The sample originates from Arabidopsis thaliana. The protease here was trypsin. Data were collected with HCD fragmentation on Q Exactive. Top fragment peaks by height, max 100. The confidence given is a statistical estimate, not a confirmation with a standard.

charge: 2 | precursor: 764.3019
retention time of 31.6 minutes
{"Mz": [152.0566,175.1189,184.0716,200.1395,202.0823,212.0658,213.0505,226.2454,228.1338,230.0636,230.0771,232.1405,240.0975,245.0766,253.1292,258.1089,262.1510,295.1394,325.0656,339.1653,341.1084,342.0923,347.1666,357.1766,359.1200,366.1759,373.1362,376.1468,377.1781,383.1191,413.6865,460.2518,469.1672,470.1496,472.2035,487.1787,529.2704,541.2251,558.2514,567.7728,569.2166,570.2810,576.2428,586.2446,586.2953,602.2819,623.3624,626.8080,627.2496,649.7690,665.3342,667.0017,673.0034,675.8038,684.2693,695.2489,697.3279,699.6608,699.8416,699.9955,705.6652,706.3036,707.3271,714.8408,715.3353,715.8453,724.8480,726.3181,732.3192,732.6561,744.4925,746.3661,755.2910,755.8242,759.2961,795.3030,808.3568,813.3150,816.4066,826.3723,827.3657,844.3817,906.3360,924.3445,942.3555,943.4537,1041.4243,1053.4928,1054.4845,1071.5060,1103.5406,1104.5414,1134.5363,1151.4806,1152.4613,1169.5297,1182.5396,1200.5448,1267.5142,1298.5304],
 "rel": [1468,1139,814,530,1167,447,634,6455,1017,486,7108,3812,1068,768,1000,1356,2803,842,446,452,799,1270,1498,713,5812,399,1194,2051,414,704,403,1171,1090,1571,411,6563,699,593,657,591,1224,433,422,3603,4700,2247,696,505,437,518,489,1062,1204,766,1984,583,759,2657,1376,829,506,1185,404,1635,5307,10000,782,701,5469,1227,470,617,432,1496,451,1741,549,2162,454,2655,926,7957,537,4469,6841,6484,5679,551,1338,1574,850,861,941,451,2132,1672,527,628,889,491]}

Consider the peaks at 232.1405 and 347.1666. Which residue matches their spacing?
The residue mass of aspartate (D) is 115.0269, which matches the gap of 115.0261.

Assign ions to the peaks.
{"y8-H3PO4": 844.3817, "b2": 230.0771, "y8": 942.3555, "b4": 487.1787, "y9-H3PO4": 943.4537, "b3": 359.1200, "y9": 1041.4243, "y7-H3PO4": 715.3353, "y6-H3PO4": 586.2953, "y8-H2O": 924.3445, "y2": 232.1405, "b5": 586.2446, "y7": 813.3150, "y10-NH3": 1152.4613, "y6": 684.2693, "y7-H2O": 795.3030, "y10-H3PO4": 1071.5060, "b4-NH3": 470.1496, "y3": 347.1666, "int EQ": 258.1089, "b3-NH3": 342.0923, "b5-NH3": 569.2166, "int DEQ": 373.1362, "y4": 460.2518, "a2": 202.0823, "y1": 175.1189, "b4-H2O": 469.1672, "int EQ-H2O": 240.0975, "int QV": 228.1338, "b3-H2O": 341.1084, "int DE": 245.0766, "int EQV": 357.1766, "y5-H3PO4": 529.2704, "a5": 558.2514, "b2-NH3": 213.0505, "y11-H3PO4": 1200.5448, "int QV-CO": 200.1395, "y11++": 649.7690, "y11": 1298.5304, "int EQV-H2O": 339.1653, "y10-H2O": 1151.4806, "b2-H2O": 212.0658, "y5": 627.2496, "parent-H2O++": 755.2910, "y10-H2O++": 576.2428, "int DEQV": 472.2035}

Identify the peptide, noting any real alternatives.
NDEQVEEGS(+79.97)LDGR (confidence 0.99)

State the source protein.
E3 ubiquitin-protein ligase UPL1 (UPL1, Q8GY23), residues 2590 to 2602 (other genes whose proteins hold it: 4).

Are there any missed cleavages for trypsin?
It has none.